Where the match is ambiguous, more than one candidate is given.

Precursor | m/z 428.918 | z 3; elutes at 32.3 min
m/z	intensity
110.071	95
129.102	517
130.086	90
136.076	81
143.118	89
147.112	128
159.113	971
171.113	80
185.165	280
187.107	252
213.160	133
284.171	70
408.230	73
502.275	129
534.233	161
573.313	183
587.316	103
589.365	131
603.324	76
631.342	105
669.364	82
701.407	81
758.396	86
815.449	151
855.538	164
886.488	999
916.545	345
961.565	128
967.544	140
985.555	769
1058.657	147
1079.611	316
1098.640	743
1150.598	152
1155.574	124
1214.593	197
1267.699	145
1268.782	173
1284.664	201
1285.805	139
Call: SVIVANKAAFHK (0.99)
Modified residues: none
Elemental formula: C59H97N17O15
Protein's organism: Homo sapiens
Stretches of unproven order: S1-V2, A9-F10
Matched peaks: 110.071 is H immonium; 129.102 is y(1)-18; 130.086 is y(1)-17; 143.118 is internal VA-28; 147.112 is y(1); 159.113 is a(2); 171.113 is internal VA; 185.165 is internal VI-28; 187.107 is b(2); 213.160 is internal VI; 284.171 is y(2); 408.230 is y(7)^2; 502.275 is y(4); 573.313 is y(5); 701.407 is y(6); 815.449 is y(7); 886.488 is y(8); 985.555 is y(9); 1098.640 is y(10)

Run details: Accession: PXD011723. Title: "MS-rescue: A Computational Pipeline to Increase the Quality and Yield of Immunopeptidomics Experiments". The sample comes from Homo sapiens. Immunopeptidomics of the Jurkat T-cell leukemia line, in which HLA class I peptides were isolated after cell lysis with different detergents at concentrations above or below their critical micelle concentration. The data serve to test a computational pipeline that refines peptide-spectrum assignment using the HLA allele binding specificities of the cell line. Sample details: strain: Jurkat; material: cells; health: T-cell acute lymphoblastic leukemia; treatment: lysis with Triton X-100; dose: 0.113% (w/v); detergent concentration: high relative to critical micelle concentration; extract: HLA class I immunoprecipitation (W6/32); fraction: pooled odd fractions. The analysis was done without digesting the sample with a protease. Instrument for these spectra: Orbitrap Fusion Lumos.